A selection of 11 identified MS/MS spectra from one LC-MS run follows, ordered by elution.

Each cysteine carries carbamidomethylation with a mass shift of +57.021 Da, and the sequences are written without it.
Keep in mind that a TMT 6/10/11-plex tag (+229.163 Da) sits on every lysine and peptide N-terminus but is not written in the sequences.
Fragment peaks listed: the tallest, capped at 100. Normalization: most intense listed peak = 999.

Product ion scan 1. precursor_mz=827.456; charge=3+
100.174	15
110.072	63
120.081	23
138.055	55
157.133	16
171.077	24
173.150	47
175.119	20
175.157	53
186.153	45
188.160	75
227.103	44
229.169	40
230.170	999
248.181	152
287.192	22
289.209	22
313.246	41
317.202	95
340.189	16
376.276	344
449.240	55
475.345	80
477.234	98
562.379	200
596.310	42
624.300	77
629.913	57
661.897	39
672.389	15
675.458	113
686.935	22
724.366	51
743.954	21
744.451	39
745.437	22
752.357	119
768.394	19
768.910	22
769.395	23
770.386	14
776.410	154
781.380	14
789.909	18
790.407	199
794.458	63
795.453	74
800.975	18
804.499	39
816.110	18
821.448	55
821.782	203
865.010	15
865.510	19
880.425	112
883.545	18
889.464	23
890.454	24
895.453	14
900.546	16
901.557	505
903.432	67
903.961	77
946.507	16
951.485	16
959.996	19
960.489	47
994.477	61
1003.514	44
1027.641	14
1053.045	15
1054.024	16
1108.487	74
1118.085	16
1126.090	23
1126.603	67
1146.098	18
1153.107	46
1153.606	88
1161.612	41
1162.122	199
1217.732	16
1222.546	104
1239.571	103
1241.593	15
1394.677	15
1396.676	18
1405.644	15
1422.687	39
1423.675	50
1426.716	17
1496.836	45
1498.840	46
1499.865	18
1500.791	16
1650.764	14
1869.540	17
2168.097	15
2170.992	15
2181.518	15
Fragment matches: 120.081 is imm. F, 227.103 is int. PE, 230.170 is cleaved tag, 289.209 is a1, 317.202 is b1, 340.189 is int. PEI, 376.276 is y1, 449.240 is a2, 475.345 is y2, 477.234 is b2, 562.379 is y3, 596.310 is a3, 624.300 is b3, 629.913 is y7^2+, 675.458 is y4, 686.935 is y8^2+, 724.366 is a4, 743.954 is y9^2+, 752.357 is b4, 790.407 is b9^2+, 800.975 is y10^2+, 804.499 is y5, 821.448 is parent-18^3+, 821.782 is parent-17^3+, 865.010 is y11^2+, 865.510 is y11^2+ isotope, 880.425 is b5, 883.545 is y6-18, 901.557 is y6, 951.485 is b12-17^2+, 959.996 is b12^2+, 994.477 is b6, 1003.514 is b13^2+, 1053.045 is b14^2+, 1222.546 is b8
Putative peptide: SCFQQNNNKPEISVK - 99%
Formula: C99[13C]12H181N26[15N]3O32S
Cleavages seen: 14 of 14
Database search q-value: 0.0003
Organism: Homo sapiens
Stretches of unproven order: none

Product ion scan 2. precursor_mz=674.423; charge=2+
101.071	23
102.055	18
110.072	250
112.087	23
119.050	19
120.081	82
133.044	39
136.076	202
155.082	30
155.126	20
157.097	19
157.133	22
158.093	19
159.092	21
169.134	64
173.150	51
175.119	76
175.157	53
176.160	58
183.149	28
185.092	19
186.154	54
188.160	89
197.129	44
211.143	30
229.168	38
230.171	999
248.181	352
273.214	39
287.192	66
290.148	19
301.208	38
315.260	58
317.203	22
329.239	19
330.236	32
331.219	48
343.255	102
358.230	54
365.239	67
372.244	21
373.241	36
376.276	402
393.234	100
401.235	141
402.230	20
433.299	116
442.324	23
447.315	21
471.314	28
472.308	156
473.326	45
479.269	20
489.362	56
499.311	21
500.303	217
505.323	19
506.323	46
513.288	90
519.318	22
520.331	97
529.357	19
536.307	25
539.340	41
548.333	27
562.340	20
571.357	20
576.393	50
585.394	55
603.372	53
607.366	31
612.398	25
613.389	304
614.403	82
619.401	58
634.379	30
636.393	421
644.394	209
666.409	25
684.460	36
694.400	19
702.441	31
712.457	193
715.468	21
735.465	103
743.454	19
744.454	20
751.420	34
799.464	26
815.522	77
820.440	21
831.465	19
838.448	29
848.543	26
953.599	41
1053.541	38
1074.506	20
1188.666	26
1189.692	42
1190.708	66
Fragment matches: 136.076 is imm. Y, 230.171 is cleaved tag, 287.192 is b1, 373.241 is a2, 376.276 is y1, 401.235 is b2, 472.308 is a3, 500.303 is b3, 539.340 is y2, 585.394 is a4, 613.389 is b4, 636.393 is y3, 684.460 is a5, 712.457 is b5, 735.465 is y4, 848.543 is y5
Putative peptide: GNVIVPYK - 99%
Formula: C58[13C]8H108N12[15N]2O15
Cleavages seen: 7 of 7
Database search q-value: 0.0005
Organism: Homo sapiens
Stretches of unproven order: none

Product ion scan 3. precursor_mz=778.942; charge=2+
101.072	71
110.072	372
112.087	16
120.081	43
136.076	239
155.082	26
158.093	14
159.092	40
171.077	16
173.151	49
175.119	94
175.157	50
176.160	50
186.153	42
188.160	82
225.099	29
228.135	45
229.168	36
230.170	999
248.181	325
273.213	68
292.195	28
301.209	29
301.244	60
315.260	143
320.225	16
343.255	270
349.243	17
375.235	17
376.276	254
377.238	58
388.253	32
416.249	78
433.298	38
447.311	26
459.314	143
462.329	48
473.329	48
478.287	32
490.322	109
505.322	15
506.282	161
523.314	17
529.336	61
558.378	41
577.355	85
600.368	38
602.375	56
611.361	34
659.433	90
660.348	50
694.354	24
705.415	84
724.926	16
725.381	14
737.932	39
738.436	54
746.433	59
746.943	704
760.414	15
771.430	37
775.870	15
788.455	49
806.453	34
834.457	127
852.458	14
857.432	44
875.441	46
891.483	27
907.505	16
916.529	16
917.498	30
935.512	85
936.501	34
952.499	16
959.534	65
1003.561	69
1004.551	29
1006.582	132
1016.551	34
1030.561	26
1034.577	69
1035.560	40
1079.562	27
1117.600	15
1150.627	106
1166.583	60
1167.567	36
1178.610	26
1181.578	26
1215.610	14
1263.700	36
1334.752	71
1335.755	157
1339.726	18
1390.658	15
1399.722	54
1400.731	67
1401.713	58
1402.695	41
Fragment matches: 101.072 is imm. Q, 120.081 is imm. F, 230.170 is cleaved tag, 315.260 is a1, 343.255 is b1, 376.276 is y1, 459.314 is y2-64, 462.329 is a2, 490.322 is b2, 506.282 is y2-17, 523.314 is y2, 558.378 is y3-64, 577.355 is b3, 659.433 is y4-64, 705.415 is b4, 746.943 is parent-64^2+, 834.457 is b5, 907.505 is a6, 916.529 is y6-64, 917.498 is b6-18, 935.512 is b6, 1003.561 is y7-64, 1006.582 is a7, 1016.551 is b7-18, 1034.577 is b7, 1150.627 is y8-64
Putative peptide: LFSQETVM[+15.9949]K - 99%
Formula: C64[13C]8H119N13[15N]2O20S
Cleavages seen: 8 of 8
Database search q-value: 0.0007
Organism: Homo sapiens
Stretches of unproven order: none

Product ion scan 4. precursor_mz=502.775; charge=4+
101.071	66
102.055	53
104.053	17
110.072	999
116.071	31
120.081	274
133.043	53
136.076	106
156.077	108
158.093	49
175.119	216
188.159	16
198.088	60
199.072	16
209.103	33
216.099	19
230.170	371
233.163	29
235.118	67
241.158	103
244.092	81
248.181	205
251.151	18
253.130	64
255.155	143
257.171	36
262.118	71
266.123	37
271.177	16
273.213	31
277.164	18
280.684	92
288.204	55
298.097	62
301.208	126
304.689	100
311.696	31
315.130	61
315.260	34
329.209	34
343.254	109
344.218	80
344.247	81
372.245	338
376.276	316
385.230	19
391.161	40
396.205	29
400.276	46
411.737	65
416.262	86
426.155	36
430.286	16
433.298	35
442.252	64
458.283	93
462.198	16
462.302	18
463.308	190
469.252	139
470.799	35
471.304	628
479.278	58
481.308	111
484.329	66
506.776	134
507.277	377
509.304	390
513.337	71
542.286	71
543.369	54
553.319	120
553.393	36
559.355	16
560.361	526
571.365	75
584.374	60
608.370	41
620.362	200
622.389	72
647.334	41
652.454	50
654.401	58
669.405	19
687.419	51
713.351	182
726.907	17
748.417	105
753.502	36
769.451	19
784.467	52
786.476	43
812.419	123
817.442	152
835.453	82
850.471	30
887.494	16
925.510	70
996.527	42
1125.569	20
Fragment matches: 101.071 is imm. Q, 102.055 is imm. E, 110.072 is imm. H, 120.081 is imm. F, 133.043 is imm. C(cam), 158.093 is y1-17, 175.119 is y1, 230.170 is cleaved tag, 255.155 is b3^2+, 271.177 is y2-17, 273.213 is a1, 277.164 is y4^2+, 288.204 is y2, 301.208 is b1, 311.696 is b4^2+, 315.130 is int. NEA, 344.247 is a2, 372.245 is b2, 385.230 is b5^2+, 391.161 is int. FNE, 416.262 is y3, 426.155 is int. CHQ, 442.252 is b6^2+, 462.198 is int. FNEA, 481.308 is a3, 506.776 is b7^2+, 509.304 is b3, 542.286 is b8^2+, 553.319 is y4, 622.389 is b4, 713.351 is y5, 769.451 is b5, 812.419 is y6, 925.510 is y7, 996.527 is y8, 1125.569 is y9
Putative peptide: AAHIFNEALVCHQIR - 99%
Formula: C86[13C]4H143N26[15N]O23S
Cleavages seen: 14 of 14
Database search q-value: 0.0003
Organism: Homo sapiens
Stretches of unproven order: none

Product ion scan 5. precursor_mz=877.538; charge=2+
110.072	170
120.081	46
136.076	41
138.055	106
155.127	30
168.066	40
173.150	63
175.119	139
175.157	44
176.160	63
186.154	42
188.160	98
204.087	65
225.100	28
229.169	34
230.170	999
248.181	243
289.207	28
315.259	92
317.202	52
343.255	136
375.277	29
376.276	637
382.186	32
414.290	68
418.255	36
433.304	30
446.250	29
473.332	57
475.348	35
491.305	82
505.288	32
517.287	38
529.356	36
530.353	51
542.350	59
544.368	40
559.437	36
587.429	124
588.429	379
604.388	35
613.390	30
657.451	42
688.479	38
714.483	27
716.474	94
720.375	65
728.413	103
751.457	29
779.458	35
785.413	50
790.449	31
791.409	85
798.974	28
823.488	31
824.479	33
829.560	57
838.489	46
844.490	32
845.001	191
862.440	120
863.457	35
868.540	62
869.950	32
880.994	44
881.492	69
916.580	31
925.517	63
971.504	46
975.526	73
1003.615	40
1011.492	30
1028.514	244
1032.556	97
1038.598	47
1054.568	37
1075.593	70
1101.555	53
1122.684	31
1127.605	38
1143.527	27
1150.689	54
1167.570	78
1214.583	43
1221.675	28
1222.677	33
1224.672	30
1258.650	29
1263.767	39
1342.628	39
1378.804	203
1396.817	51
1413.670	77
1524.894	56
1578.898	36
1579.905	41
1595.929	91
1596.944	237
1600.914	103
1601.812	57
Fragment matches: 120.081 is imm. F, 230.170 is cleaved tag, 376.276 is y1, 491.305 is y2, 559.437 is a1, 587.429 is b1, 604.388 is y3, 688.479 is a2, 716.474 is b2, 751.457 is y4, 829.560 is b3, 838.489 is y5, 868.540 is parent-18^2+, 916.580 is b4, 925.517 is y6, 1003.615 is b5, 1038.598 is y7, 1150.689 is b6, 1263.767 is b7, 1378.804 is b8
Putative peptide: KELSSFIDK - 99%
Formula: C72[13C]12H139N14[15N]3O22
Cleavages seen: 8 of 8
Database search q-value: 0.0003
Organism: Homo sapiens
Stretches of unproven order: none

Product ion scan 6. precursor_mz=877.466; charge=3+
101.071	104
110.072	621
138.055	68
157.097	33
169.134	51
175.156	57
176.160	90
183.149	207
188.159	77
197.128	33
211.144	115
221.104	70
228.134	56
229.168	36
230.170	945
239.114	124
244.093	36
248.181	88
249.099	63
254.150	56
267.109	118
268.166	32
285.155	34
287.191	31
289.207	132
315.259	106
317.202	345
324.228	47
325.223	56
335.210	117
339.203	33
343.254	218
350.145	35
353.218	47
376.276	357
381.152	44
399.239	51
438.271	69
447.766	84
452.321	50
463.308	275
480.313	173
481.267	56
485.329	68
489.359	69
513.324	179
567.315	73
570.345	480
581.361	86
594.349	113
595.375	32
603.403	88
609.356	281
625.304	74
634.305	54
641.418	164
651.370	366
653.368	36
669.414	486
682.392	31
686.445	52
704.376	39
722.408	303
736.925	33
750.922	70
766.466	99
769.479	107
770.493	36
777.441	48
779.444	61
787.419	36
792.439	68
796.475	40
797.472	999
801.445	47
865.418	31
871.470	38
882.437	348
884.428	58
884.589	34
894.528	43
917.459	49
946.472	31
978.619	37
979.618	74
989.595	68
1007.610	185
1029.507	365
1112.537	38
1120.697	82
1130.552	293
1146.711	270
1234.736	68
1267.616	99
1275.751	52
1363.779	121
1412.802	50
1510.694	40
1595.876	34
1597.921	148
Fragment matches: 101.071 is imm. Q, 110.072 is imm. H, 157.097 is int. VG, 169.134 is int. PV-28, 183.149 is int. PI-28, 197.128 is int. PV, 211.144 is int. PI, 221.104 is int. HT-18, 228.134 is int. VQ, 230.170 is cleaved tag, 239.114 is int. HT, 244.093 is int. NE, 249.099 is int. EH-18, 254.150 is int. PVG, 267.109 is int. EH, 285.155 is int. GVQ, 289.207 is a1, 317.202 is b1, 324.228 is int. PIL, 339.203 is int. QPI, 353.218 is int. PVGV, 376.276 is y1, 381.152 is int. NEH, 438.271 is int. VQPI, 463.308 is y2, 485.329 is a3, 513.324 is b3, 567.315 is int. PILNE, 570.345 is b4, 594.349 is y3, 625.304 is y9-18^2+, 634.305 is y9^2+, 641.418 is a5, 651.370 is y4, 669.414 is b5, 704.376 is int. PILNEH, 722.408 is y5, 750.922 is b12^2+, 769.479 is a6, 792.439 is b13-18^2+, 797.472 is b6, 801.445 is b13^2+, 865.418 is y6-17, 871.470 is parent-18^3+, 882.437 is y6, 894.528 is b7, 917.459 is y14^2+, 979.618 is a8, 989.595 is b8-18, 1007.610 is b8, 1029.507 is y7, 1112.537 is y8-18, 1120.697 is b9, 1130.552 is y8, 1234.736 is b10, 1267.616 is y9, 1363.779 is b11, 1510.694 is y11
Putative peptide: SPVGVQPILNEHTFCAGMSK - 99%
Formula: C110[13C]8H190N28[15N]2O33S2
Cleavages seen: 18 of 19
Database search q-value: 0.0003
Organism: Homo sapiens
Stretches of unproven order: P2-V3

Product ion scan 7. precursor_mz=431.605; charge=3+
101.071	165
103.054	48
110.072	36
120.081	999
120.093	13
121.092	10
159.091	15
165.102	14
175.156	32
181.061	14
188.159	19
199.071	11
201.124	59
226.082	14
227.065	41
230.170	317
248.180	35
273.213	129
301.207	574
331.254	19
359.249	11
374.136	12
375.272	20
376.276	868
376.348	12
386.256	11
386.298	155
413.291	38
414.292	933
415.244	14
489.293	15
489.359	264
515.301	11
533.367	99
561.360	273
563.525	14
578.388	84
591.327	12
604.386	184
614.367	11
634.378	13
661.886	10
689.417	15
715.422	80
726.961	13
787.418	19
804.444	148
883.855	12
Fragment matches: 101.071 is imm. Q, 120.081 is imm. F, 230.170 is cleaved tag, 273.213 is a1, 301.207 is b1, 359.249 is y1-17, 376.276 is y1, 386.298 is a2, 414.292 is b2, 489.359 is y2, 533.367 is a3, 561.360 is b3, 604.386 is y3, 689.417 is b4, 715.422 is y4-17, 787.418 is b5-17, 804.444 is b5
Putative peptide: ALFQDIK - 99%
Formula: C55[13C]8H103N11[15N]2O15
Cleavages seen: 6 of 6
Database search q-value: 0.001
Organism: Homo sapiens
Stretches of unproven order: none

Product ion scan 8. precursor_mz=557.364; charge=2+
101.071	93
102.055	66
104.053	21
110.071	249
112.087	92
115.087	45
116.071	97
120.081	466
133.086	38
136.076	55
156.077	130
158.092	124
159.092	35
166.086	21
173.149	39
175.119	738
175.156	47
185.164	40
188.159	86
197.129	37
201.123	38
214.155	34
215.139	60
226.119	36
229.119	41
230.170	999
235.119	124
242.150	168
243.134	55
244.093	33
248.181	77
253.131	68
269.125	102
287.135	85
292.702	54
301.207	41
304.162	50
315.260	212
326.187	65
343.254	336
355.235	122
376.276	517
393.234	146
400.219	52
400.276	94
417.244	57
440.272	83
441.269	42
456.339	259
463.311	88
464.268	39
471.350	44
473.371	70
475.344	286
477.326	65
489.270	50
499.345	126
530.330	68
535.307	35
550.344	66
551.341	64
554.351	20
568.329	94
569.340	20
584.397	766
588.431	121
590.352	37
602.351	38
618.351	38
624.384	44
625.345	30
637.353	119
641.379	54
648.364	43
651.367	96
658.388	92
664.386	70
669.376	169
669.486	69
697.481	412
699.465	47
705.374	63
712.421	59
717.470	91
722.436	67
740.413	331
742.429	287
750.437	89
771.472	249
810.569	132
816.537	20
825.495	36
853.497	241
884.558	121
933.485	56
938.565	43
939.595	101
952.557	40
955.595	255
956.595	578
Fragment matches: 101.071 is imm. Q, 102.055 is imm. E, 112.087 is imm. R-17, 158.092 is y1-17, 175.119 is y1, 230.170 is cleaved tag, 287.135 is y2-17, 304.162 is y2, 315.260 is a1, 343.254 is b1, 355.235 is int. LQI, 400.219 is y3-17, 417.244 is y3, 456.339 is b2, 530.330 is y4, 584.397 is b3, 658.388 is y5, 669.486 is a4, 697.481 is b4, 771.472 is y6, 810.569 is b5
Putative peptide: LLQIIER - 99%
Formula: C48[13C]4H93N12[15N]O13
Cleavages seen: 6 of 6
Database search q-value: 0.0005
Organism: Homo sapiens
Stretches of unproven order: none
Likely interfering peptide: LGVQDLFNSSK/3 at m/z 555.99, with 376.276 is y1, 400.276 is b2, 463.311 is y2, 499.345 is b3, 550.344 is y3, 664.386 is y4, 742.429 is b5

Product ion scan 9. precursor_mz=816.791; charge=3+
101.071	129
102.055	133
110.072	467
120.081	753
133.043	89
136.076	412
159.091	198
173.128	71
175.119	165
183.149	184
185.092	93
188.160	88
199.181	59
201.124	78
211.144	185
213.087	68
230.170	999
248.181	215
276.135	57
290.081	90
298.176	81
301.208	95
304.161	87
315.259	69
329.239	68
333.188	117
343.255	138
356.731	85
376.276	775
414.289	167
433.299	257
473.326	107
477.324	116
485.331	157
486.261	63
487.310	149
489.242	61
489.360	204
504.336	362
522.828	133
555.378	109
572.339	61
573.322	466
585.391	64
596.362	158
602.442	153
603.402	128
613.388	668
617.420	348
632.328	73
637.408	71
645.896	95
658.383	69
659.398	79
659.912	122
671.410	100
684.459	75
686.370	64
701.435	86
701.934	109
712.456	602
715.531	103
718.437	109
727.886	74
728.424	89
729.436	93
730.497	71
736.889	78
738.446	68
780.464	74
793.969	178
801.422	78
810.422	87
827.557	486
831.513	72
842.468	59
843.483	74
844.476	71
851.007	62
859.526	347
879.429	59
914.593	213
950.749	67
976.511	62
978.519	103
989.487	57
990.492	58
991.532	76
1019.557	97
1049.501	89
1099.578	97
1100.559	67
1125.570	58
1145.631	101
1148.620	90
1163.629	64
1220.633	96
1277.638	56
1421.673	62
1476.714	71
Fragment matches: 101.071 is imm. Q, 102.055 is imm. E, 120.081 is imm. F, 133.043 is imm. C(cam), 230.170 is cleaved tag, 298.176 is int. LSP, 301.208 is b1, 376.276 is y1, 414.289 is b2, 485.331 is b3, 487.310 is y2-17, 504.336 is y2, 585.391 is a4, 596.362 is b4-17, 613.388 is b4, 617.420 is y3, 684.459 is a5, 712.456 is b5, 730.497 is y4, 827.557 is y5, 859.526 is b6, 914.593 is y6, 1019.557 is b7, 1277.638 is b9
Putative peptide: ALAQVFCEESGLSPLLQK - 99%
Formula: C104[13C]8H184N24[15N]2O32S
Cleavages seen: 14 of 17
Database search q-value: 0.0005
Organism: Homo sapiens
Stretches of unproven order: S10-L12

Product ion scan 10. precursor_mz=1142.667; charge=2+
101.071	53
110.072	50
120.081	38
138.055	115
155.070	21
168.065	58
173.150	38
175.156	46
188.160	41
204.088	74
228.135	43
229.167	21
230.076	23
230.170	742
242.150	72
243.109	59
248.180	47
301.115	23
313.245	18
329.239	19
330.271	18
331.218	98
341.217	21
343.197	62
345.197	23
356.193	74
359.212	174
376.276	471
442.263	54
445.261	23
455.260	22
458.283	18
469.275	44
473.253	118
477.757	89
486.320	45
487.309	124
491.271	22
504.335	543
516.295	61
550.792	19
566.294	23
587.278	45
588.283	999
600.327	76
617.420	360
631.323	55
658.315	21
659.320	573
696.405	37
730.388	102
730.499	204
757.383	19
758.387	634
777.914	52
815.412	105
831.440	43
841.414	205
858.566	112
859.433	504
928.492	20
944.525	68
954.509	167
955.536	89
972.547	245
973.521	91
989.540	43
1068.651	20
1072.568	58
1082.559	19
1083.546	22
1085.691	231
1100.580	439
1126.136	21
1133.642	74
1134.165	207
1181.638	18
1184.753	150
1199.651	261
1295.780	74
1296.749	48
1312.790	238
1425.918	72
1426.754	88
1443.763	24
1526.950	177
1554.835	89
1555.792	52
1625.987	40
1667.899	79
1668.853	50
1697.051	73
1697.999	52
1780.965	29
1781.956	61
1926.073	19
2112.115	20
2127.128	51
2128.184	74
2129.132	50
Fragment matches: 101.071 is imm. Q, 228.135 is int. QV, 230.076 is int. ND, 230.170 is cleaved tag, 242.150 is int. IQ, 243.109 is int. NQ, 301.115 is int. NDA, 331.218 is a1, 341.217 is int. IQV, 343.197 is int. TIQ, 356.193 is int. LNQ, 359.212 is b1, 376.276 is y1, 442.263 is int. VTIQ, 445.261 is a2, 455.260 is int. QVLN, 469.275 is int. LNQL, 473.253 is b2, 486.320 is y2-18, 487.309 is y2-17, 504.335 is y2, 588.283 is b3, 617.420 is y3, 631.323 is a4, 659.320 is b4, 730.499 is y4, 758.387 is b5, 831.440 is a6, 841.414 is b6-18, 858.566 is y5, 859.433 is b6, 954.509 is b7-18, 1068.651 is y7-17, 1082.559 is b8-18, 1083.546 is b8-17, 1085.691 is y7, 1100.580 is b8, 1134.165 is parent-17^2+, 1181.638 is b9-18, 1184.753 is y8, 1199.651 is b9, 1295.780 is y9-17, 1425.918 is y10, 1526.950 is y11, 1554.835 is b12, 1667.899 is b13, 1697.051 is y13
Putative peptide: ENDAVTIQVLNQLIQK - 99%
Formula: C95[13C]8H176N24[15N]2O31
Cleavages seen: 13 of 15
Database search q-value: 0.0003
Organism: Homo sapiens
Stretches of unproven order: I7-Q8, L10-N11

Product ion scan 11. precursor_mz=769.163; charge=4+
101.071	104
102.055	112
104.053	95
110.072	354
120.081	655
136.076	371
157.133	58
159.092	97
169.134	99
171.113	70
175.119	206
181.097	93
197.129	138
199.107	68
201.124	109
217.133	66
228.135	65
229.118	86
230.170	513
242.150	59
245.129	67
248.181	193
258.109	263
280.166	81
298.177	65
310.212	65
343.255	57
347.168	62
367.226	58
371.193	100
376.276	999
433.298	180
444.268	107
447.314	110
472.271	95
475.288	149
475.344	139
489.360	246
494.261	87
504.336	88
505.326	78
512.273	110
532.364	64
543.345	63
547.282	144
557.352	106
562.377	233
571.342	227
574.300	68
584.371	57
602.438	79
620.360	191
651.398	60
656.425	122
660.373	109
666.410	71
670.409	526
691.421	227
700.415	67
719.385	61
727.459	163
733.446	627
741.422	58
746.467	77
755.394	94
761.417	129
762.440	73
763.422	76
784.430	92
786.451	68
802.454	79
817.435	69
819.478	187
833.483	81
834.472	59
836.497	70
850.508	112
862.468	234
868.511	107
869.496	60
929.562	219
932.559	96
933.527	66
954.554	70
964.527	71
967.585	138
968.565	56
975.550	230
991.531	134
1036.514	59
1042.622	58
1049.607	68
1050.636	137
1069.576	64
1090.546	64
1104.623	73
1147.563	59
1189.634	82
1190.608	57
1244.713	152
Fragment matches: 101.071 is imm. Q, 104.053 is imm. M, 175.119 is y1, 230.170 is cleaved tag, 347.168 is y3, 472.271 is b2, 543.345 is a3, 547.282 is y5, 571.342 is b3, 660.373 is y6, 670.409 is b4, 761.417 is y7, 850.508 is b6-18, 862.468 is y8, 868.511 is b6, 967.585 is b7, 975.550 is y9, 1189.634 is y11
Putative peptide: QNVVPTVLALGSDVDM[+15.9949]DVLTTLSLGDR - 99%
Formula: C129[13C]4H226N33[15N]O46S
Cleavages seen: 13 of 26
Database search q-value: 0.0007
Organism: Homo sapiens
Stretches of unproven order: Q1-N2, P5-T6, L8-M16, D17-V18, S23-L24, G25-D26
Likely interfering peptide: LGFSEVELVQMVVDGVK/3 at m/z 769.77, with 376.276 is y1, 475.344 is y2, 532.364 is y3, 746.467 is y5, 763.422 is b5, 991.531 is b7, 1104.623 is b8

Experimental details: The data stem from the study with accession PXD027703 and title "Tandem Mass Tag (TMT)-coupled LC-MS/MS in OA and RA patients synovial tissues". The specimen is from Homo sapiens. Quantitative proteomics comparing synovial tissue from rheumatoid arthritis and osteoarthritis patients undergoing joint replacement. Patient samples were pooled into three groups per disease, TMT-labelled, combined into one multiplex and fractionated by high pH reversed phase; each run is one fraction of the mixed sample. Sample conditions: run type: fraction series; material: synovial tissue; mixed groups: rheumatoid arthritis pools and osteoarthritis pools; extract: high pH reversed-phase peptide fraction. For digestion, trypsin was used. Note that the data were acquired on Q Exactive with HCD fragmentation.